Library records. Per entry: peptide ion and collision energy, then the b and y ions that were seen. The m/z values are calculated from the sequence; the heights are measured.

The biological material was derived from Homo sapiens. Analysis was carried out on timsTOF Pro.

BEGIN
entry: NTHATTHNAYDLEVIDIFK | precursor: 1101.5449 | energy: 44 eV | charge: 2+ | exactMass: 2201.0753
1) 294.181=100 y2
2) 353.157=73 b3
3) 407.265=40 y3
4) 424.194=98 b4
5) 522.292=58 y4
6) 626.289=65 b6
7) 635.376=39 y5
8) 734.445=74 y6
9) 763.348=76 b7
10) 863.487=76 y7
11) 877.391=77 b8
12) 948.428=58 b9
13) 1226.518=29 b11
14) 1468.645=42 b13
END

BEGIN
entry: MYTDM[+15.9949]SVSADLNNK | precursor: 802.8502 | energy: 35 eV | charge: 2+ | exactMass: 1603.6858
1) 295.111=78 b2
2) 396.159=100 b3
3) 603.310=47 y5
4) 658.221=52 b5
5) 674.347=61 y6
6) 745.253=58 b6
7) 761.379=46 y7
8) 844.322=91 b7
9) 860.447=33 y8
10) 1094.515=41 y10
11) 1209.542=42 y11
12) 1310.589=14 y12
END

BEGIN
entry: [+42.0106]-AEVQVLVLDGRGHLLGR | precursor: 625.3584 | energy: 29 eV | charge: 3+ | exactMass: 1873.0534
1) 243.098=41 b2
2) 342.166=58 b3
3) 345.224=48 y3
4) 470.225=33 b4
5) 547.315=29 y10++
6) 569.293=41 b5
7) 596.849=36 y11++
8) 653.391=56 y12++
9) 682.377=20 b6
10) 702.925=62 y13++
11) 766.955=100 y14++
12) 808.490=39 y7
13) 816.489=30 y15++
14) 865.511=33 y8
15) 881.010=27 y16++
END

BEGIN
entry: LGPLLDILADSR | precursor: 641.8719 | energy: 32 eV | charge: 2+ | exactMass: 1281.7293
1) 262.151=100 y2
2) 268.166=28 b3
3) 377.178=16 y3
4) 381.250=32 b4
5) 448.215=47 y4
6) 494.334=39 b5
7) 561.299=57 y5
8) 609.361=41 b6
9) 674.383=61 y6
10) 722.445=21 b7
11) 789.410=61 y7
12) 902.494=59 y8
13) 906.566=27 b9
14) 1015.578=31 y9
15) 1112.631=13 y10
16) 1169.652=9 y11
END

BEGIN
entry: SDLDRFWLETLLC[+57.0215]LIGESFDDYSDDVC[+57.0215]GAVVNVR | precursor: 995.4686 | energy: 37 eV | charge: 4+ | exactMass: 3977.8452
1) 244.153=100 y4++
2) 388.230=43 y3
3) 431.177=60 b4
4) 437.732=81 y8++
5) 487.299=87 y4
6) 544.779=79 y10++
7) 581.780=15 b9++
8) 586.367=87 y5
9) 645.809=57 y12++
10) 657.404=18 y6
11) 688.846=55 b11++
12) 714.426=93 y7
13) 745.388=92 b12++
14) 825.403=46 b13++
15) 874.456=34 y8
16) 881.945=61 b14++
17) 920.426=21 b7
18) 938.487=30 b15++
19) 959.418=41 y17++
20) 966.998=57 b16++
21) 1023.939=42 y18++
22) 1031.519=40 b17++
23) 1033.510=28 b8
24) 1052.450=57 y19++
25) 1108.992=45 y20++
26) 1162.553=51 b9
27) 1165.534=32 y21++
28) 1245.549=72 y22++
29) 1290.611=14 y12
30) 1376.684=14 b11
END

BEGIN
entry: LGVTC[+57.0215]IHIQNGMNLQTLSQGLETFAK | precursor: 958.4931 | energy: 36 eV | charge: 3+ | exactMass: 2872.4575
1) 466.266=41 y4
2) 531.260=40 b5
3) 595.309=59 y5
4) 597.308=50 b11++
5) 597.822=95 y11++
6) 661.851=71 y12++
7) 708.393=41 y6
8) 718.393=100 y13++
9) 719.850=52 b13++
10) 776.392=76 b14++
11) 781.403=55 b7
12) 840.421=83 b15++
13) 890.945=54 b16++
14) 947.487=50 b17++
15) 980.505=11 y9
16) 991.003=44 b18++
17) 1083.543=37 b20++
18) 1093.589=44 y10
19) 1172.110=17 y21++
20) 1551.777=41 b14
END

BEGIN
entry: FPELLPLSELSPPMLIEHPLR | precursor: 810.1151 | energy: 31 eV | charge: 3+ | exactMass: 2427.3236
1) 439.266=71 y7++
2) 522.315=43 y4
3) 600.339=93 b5
4) 601.839=89 y10++
5) 645.355=88 y11++
6) 651.357=71 y5
7) 764.441=100 y6
8) 809.935=17 y14++
9) 1008.566=42 y8
10) 1105.619=79 y9
END

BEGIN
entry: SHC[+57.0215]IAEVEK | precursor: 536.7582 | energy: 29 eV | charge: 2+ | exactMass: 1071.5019
1) 225.098=44 b2
2) 276.155=49 y2
3) 375.224=36 y3
4) 385.129=100 b3
5) 498.213=36 b4
6) 504.266=59 y4
7) 569.250=39 b5
8) 575.304=41 y5
9) 688.388=49 y6
10) 698.293=63 b6
11) 797.361=21 b7
12) 848.418=80 y7
13) 926.404=17 b8
14) 985.477=12 y8
END